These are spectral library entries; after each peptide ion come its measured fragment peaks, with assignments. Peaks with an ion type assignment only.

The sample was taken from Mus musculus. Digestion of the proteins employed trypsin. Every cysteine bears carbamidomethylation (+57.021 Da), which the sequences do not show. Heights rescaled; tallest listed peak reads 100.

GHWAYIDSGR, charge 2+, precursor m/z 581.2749
Mz: 110.072 | h: 14 | label: Imm-H; Mz: 136.076 | h: 33 | label: Imm-Y
Mz: 158.092 | h: 5 | label: y1-17; Mz: 159.092 | h: 5 | label: Imm-W
Mz: 167.093 | h: 26 | label: a2; Mz: 175.119 | h: 18 | label: y1
Mz: 177.076 | h: 4 | label: b2-18; Mz: 195.087 | h: 100 | label: b2
Mz: 319.172 | h: 33 | label: y3; Mz: 381.167 | h: 20 | label: b3
Mz: 417.170 | h: 4 | label: y4-17; Mz: 434.198 | h: 5 | label: y4
Mz: 452.206 | h: 7 | label: b4; Mz: 547.282 | h: 8 | label: y5
Mz: 552.763 | h: 3 | label: y9^2; Mz: 693.323 | h: 3 | label: y6-17
Mz: 710.348 | h: 22 | label: y6; Mz: 781.383 | h: 47 | label: y7
Mz: 950.432 | h: 3 | label: y8-17; Mz: 967.462 | h: 68 | label: y8
Probability: 99%

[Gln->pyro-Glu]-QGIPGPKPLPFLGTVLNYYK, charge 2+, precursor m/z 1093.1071
Mz: 120.081 | h: 8 | label: Imm-F; Mz: 129.102 | h: 40 | label: y1-18
Mz: 130.086 | h: 13 | label: y1-17; Mz: 136.076 | h: 28 | label: Imm-Y
Mz: 147.113 | h: 28 | label: y1; Mz: 155.081 | h: 14 | label: int PG
Mz: 226.155 | h: 82 | label: int PK; Mz: 228.134 | h: 13 | label: int LN
Mz: 254.150 | h: 9 | label: a3; Mz: 278.114 | h: 8 | label: int NY
Mz: 283.176 | h: 23 | label: int GPK; Mz: 310.176 | h: 57 | label: y2
Mz: 379.197 | h: 11 | label: b4; Mz: 380.229 | h: 100 | label: int PGPK
Mz: 391.198 | h: 8 | label: int LNY; Mz: 436.219 | h: 9 | label: b5
Mz: 473.239 | h: 35 | label: y3; Mz: 484.781 | h: 7 | label: b10^2
Mz: 570.256 | h: 10 | label: y4-17; Mz: 587.281 | h: 39 | label: y4
Mz: 590.365 | h: 75 | label: int PGPKPL; Mz: 614.859 | h: 11 | label: b12^2
Mz: 643.367 | h: 11 | label: b13^2; Mz: 684.883 | h: 16 | label: b14-18^2
Mz: 685.389 | h: 19 | label: b14-18^2 isotope; Mz: 693.897 | h: 7 | label: b14^2
Mz: 694.395 | h: 10 | label: b14^2 isotope; Mz: 700.365 | h: 27 | label: y5
Mz: 734.423 | h: 21 | label: b15-18^2; Mz: 734.922 | h: 30 | label: b15-18^2 isotope
Mz: 799.434 | h: 9 | label: y6; Mz: 871.503 | h: 14 | label: b9
Mz: 952.544 | h: 38 | label: y17^2; Mz: 957.506 | h: 16 | label: y8
Mz: 1115.625 | h: 11 | label: b11; Mz: 1314.709 | h: 34 | label: y11
Mz: 1315.712 | h: 36 | label: y11 isotope; Mz: 1368.773 | h: 10 | label: b14-18
Mz: 1369.778 | h: 11 | label: b14-18 isotope; Mz: 1524.849 | h: 34 | label: y13
Mz: 1525.845 | h: 52 | label: y13 isotope
Probability: 99%

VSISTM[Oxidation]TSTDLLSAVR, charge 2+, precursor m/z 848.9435
Mz: 175.119 | h: 54 | label: y1; Mz: 187.108 | h: 37 | label: b2
Mz: 274.186 | h: 13 | label: y2; Mz: 282.181 | h: 47 | label: b3-18
Mz: 345.222 | h: 18 | label: y3; Mz: 432.255 | h: 45 | label: y4
Mz: 545.341 | h: 21 | label: y5; Mz: 658.430 | h: 41 | label: y6
Mz: 773.451 | h: 31 | label: y7; Mz: 874.499 | h: 41 | label: y8
Mz: 961.528 | h: 76 | label: y9; Mz: 1044.560 | h: 14 | label: y10-18
Mz: 1062.577 | h: 100 | label: y10; Mz: 1145.614 | h: 35 | label: y11-64
Mz: 1209.614 | h: 31 | label: y11; Mz: 1246.660 | h: 29 | label: y12-64
Mz: 1310.675 | h: 21 | label: y12; Mz: 1397.696 | h: 36 | label: y13
Probability: 99%

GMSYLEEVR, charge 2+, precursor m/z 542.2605
Mz: 102.055 | h: 8 | label: Imm-E; Mz: 104.053 | h: 6 | label: Imm-M
Mz: 112.087 | h: 7 | label: Imm-R-17; Mz: 136.076 | h: 75 | label: Imm-Y
Mz: 158.092 | h: 8 | label: y1-17; Mz: 161.074 | h: 52 | label: a2
Mz: 175.119 | h: 52 | label: y1; Mz: 189.069 | h: 28 | label: b2
Mz: 223.108 | h: 39 | label: int SY-28; Mz: 251.104 | h: 12 | label: int SY
Mz: 258.090 | h: 10 | label: b3-18; Mz: 274.187 | h: 36 | label: y2
Mz: 276.100 | h: 13 | label: b3; Mz: 403.230 | h: 22 | label: y3
Mz: 532.273 | h: 56 | label: y4; Mz: 645.357 | h: 81 | label: y5
Mz: 808.419 | h: 50 | label: y6; Mz: 895.449 | h: 100 | label: y7
Probability: 99%

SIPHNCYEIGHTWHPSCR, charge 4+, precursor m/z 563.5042
Mz: 102.055 | h: 12 | label: Imm-E; Mz: 110.072 | h: 35 | label: Imm-H
Mz: 136.076 | h: 100 | label: Imm-Y; Mz: 173.128 | h: 76 | label: a2
Mz: 175.119 | h: 19 | label: y1; Mz: 201.123 | h: 13 | label: b2
Mz: 260.120 | h: 13 | label: y4^2; Mz: 519.234 | h: 46 | label: y4
Mz: 569.250 | h: 10 | label: y9^2; Mz: 651.946 | h: 7 | label: y15^3
Mz: 656.293 | h: 16 | label: y5; Mz: 684.300 | h: 8 | label: y16^3
Mz: 842.365 | h: 14 | label: y6; Mz: 908.880 | h: 8 | label: y14^2
Mz: 943.416 | h: 13 | label: y7
Probability: 99%